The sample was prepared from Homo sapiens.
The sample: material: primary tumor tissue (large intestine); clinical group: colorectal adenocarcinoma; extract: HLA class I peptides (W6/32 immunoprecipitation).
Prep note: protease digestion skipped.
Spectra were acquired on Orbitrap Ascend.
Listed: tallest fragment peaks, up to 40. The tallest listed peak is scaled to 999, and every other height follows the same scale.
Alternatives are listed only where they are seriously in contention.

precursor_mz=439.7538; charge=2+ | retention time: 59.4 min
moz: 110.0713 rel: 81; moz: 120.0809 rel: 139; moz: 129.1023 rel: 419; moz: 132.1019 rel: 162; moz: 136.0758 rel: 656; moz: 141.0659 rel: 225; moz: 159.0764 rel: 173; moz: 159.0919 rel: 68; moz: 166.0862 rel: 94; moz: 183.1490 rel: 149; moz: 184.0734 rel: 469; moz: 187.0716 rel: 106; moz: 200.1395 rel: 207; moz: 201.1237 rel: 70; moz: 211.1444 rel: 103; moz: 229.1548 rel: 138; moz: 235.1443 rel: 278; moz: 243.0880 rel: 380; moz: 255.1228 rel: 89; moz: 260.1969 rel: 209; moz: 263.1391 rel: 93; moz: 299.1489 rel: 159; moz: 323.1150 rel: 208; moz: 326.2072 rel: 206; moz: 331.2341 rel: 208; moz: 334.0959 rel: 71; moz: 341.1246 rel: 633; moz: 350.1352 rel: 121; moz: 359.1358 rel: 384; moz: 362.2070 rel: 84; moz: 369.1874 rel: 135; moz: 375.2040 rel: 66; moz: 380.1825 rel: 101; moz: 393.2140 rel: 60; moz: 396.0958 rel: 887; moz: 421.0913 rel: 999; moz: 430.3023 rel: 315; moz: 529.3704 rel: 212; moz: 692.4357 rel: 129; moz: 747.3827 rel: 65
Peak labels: y1 at 132.1019, immonium Y at 136.0758, a2 at 159.0764, b2 at 187.0716, y2 at 260.1969, y3 at 331.2341, b3 at 350.1352, int. YVV at 362.2070, y4 at 430.3023, y5 at 529.3704, y6 at 692.4357
Candidates, best first:
#1 GEYVVAKL (firm)
PTMs: none
Precursor error: +2.4 ppm
Share of listed intensity explained: 25%
Bond coverage: 6 of 7
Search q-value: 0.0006
Protein match: NADH dehydrogenase [ubiquinone] iron-sulfur protein 7, mitochondrial (NDUFS7, O75251)
Organism: Homo sapiens
Measured neutral mass: 877.493 Da